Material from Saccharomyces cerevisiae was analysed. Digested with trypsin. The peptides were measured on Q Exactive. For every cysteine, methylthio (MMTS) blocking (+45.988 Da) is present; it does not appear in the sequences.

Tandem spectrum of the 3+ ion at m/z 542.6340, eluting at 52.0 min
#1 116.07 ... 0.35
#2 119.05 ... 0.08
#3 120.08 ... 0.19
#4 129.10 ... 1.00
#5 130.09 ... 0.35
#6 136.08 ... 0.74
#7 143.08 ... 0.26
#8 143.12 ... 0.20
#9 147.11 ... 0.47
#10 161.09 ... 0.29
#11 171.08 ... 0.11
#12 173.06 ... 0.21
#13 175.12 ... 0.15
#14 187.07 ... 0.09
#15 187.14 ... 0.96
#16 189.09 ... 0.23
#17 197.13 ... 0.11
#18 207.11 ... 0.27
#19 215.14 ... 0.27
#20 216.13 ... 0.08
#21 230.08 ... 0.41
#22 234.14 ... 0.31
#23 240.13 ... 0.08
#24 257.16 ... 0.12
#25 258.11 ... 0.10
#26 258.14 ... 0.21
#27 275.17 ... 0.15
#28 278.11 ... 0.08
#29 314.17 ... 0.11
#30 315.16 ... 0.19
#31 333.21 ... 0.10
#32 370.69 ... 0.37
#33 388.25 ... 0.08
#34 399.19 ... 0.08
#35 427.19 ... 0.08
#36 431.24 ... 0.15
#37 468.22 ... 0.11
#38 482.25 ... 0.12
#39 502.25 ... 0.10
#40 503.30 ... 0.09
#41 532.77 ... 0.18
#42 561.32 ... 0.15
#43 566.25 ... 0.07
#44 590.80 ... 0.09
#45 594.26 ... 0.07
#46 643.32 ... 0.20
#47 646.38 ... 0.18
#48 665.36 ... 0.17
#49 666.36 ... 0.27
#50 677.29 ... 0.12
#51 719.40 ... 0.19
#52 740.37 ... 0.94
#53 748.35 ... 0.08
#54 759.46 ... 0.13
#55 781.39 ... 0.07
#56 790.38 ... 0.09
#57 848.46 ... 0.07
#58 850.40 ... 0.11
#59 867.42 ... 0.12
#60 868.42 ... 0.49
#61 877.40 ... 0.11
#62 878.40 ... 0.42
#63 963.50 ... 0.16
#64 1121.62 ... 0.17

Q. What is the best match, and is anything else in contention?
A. STSTKPHQIAEIVSK, very high, 99%

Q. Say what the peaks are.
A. 129.10 (y1-H2O), 130.09 (y1-NH3), 147.11 (y1), 161.09 (a2), 171.08 (b2-H2O), 189.09 (b2), 215.14 (y4-NH3++), 216.13 (y2-H2O), 234.14 (y2), 258.11 (b3-H2O), 314.17 (int. IAE), 333.21 (y3), 482.25 (b9-NH3++), 561.32 (y10++), 590.80 (b11++), 646.38 (y6), 719.40 (y13++), 759.46 (y7), 850.40 (b8-NH3), 1121.62 (y10)